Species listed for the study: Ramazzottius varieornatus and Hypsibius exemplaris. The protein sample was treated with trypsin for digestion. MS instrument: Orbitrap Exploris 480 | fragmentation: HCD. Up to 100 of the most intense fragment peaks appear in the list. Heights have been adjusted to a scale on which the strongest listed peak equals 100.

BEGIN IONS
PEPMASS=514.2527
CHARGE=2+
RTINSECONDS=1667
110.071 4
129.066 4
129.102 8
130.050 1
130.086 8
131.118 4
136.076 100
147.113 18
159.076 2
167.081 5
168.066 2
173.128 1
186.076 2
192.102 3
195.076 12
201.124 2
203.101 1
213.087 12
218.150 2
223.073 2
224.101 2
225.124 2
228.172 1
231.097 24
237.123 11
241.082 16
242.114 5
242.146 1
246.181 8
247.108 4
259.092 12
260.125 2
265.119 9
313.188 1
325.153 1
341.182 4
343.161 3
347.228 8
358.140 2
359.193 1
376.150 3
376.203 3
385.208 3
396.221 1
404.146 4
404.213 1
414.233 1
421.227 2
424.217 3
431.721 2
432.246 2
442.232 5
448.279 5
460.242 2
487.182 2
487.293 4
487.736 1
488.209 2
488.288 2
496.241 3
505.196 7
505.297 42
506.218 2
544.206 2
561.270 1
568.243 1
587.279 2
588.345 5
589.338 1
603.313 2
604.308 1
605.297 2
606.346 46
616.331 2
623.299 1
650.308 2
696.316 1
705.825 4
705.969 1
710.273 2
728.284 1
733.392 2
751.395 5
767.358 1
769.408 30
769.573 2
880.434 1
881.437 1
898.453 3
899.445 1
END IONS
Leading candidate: EEYTGTTVK (99%)
PTMs: none
Organism: Ramazzottius varieornatus
Order not shown by the fragments: none
Peak assignments:
129.102 → y1-H2O+
130.086 → y1-NH3+
136.076 → imm Y
147.113 → y1+
159.076 → internal TG
173.128 → internal TV-CO
201.124 → internal TV
203.101 → internal TT
228.172 → y2-H2O+
231.097 → a2+
237.123 → internal YT-CO
241.082 → b2-H2O+
242.114 → internal TGT-H2O
246.181 → y2+
247.108 → internal YT-H2O
259.092 → b2+
260.125 → internal TGT
265.119 → internal YT
347.228 → y3+
359.193 → internal GTTV
376.203 → y7-H2O++
385.208 → y7++
404.146 → b3-H2O+
448.279 → y4+
505.196 → b4-H2O+
505.297 → y5+
606.346 → y6+
751.395 → y7-H2O+
769.408 → y7+
880.434 → y8-H2O+
881.437 → y8-H2O+ isotope
898.453 → y8+